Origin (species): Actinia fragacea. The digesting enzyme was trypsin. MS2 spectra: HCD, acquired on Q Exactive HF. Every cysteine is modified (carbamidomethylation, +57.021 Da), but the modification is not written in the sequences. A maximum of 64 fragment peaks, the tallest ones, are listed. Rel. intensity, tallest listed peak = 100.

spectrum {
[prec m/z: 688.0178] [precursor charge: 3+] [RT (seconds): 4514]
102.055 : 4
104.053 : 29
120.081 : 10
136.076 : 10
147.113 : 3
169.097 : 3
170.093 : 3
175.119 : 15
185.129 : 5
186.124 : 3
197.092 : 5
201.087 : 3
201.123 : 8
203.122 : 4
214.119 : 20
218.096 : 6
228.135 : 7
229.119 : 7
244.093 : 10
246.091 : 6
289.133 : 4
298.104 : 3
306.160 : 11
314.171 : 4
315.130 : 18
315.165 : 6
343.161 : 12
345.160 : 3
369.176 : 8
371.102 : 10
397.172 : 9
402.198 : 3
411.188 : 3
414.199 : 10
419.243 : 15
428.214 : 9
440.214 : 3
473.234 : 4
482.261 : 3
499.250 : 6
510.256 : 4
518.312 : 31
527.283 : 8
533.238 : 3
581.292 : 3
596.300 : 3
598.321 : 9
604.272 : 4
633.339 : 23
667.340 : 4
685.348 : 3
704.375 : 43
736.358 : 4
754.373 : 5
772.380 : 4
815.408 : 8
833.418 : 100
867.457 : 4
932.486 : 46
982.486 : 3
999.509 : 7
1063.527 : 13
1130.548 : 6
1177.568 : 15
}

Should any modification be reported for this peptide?
None to report.

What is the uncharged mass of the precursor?
2061.032 Da, the result of (m/z minus 1.00728) times 3.

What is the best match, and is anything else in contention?
VNEALASSLNMVEADVLMR
Reliability: 99%

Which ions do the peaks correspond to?
102.055 is Imm-E, 104.053 is Imm-M, 175.119 is y1, 185.129 is internal AL, 186.124 is a2, 197.092 is b2-NH3, 201.087 is internal EA, 201.123 is internal SL, 214.119 is b2, 218.096 is internal NM-CO, 228.135 is internal LN, 229.119 is internal VE, 244.093 is internal NE, 246.091 is internal NM, 289.133 is y2-NH3, 306.160 is y2, 314.171 is internal EAL, 315.130 is internal NEA, 315.165 is a3, 343.161 is b3, 345.160 is internal NMV, 397.172 is b4-NH3, 402.198 is internal SSLN, 414.199 is b4, 419.243 is y3, 428.214 is internal NEAL, 510.256 is b5-NH3, 518.312 is y4, 527.283 is b5, 581.292 is b6-NH3, 598.321 is b6, 633.339 is y5, 667.340 is b7-H2O, 685.348 is b7, 704.375 is y6, 754.373 is b8-H2O, 772.380 is b8, 815.408 is y7-H2O, 833.418 is y7, 867.457 is b9-H2O, 932.486 is y8, 982.486 is b10-NH3, 999.509 is b10, 1063.527 is y9, 1130.548 is b11, 1177.568 is y10

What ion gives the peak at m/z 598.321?
m/z 598.321 is labelled b6, which refers to the first 6 residues (VNEALA), charge 1+.